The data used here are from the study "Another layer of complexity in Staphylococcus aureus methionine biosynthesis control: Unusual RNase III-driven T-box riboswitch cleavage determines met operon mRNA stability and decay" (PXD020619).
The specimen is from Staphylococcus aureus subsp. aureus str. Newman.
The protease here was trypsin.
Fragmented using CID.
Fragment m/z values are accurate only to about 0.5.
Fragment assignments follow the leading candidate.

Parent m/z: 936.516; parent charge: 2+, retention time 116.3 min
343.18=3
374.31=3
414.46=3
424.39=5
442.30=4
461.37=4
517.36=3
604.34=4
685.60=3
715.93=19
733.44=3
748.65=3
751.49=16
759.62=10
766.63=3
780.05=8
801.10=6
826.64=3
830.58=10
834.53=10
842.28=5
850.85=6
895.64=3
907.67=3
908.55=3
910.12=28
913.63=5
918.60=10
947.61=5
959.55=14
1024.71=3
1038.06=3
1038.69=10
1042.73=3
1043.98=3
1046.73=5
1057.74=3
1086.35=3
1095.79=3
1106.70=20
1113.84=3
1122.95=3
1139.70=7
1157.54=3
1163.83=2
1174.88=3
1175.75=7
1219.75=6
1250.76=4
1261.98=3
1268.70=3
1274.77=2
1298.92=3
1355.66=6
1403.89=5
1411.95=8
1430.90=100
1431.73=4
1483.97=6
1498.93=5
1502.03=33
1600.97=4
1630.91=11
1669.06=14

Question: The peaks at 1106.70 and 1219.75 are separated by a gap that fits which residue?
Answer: The distance between the peaks is 113.05, which fits the residue mass of leucine or isoleucine (L/I), 113.08.

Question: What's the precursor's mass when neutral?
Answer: (m/z − 1.00728) × 2 = 1871.017 Da.

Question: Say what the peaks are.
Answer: 374.31 y4, 461.37 y5, 759.62 y8, 830.58 y9, 959.55 y10, 1106.70 y11, 1219.75 y12, 1430.90 y14, 715.93 y14 2+, 1502.03 y15, 751.49 y15 2+, 1600.97 y16, 801.10 y16 2+, 442.30 b5, 766.63 b8, 913.63 b9, 1042.73 b10, 1113.84 b11, 1298.92 b13, 1411.95 b14, 1498.93 b15, 1669.06 b17, 685.60 y7-NH3, 1483.97 y15-H2O, 424.39 b5-H2O, 748.65 b8-H2O, 895.64 b9-H2O, 1024.71 b10-H2O, 1095.79 b11-H2O, 414.46 a5, 1431.73 y14 isotope

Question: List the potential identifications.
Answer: ATVVAPNLFEAGQLSGLGK (near certain, 99%)

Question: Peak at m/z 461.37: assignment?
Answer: Assignment for m/z 461.37: y5, i.e. the last 5 residues (SGLGK), charge 1+.

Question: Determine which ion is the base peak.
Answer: m/z: 1430.90 | Ion: y14 | Description: the last 14 residues (PNLFEAGQLSGLGK), charge 1+

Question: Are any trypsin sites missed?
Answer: Zero missed sites.

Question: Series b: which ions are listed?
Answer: b5, b8, b9, b10, b11, b13, b14, b15 and b17.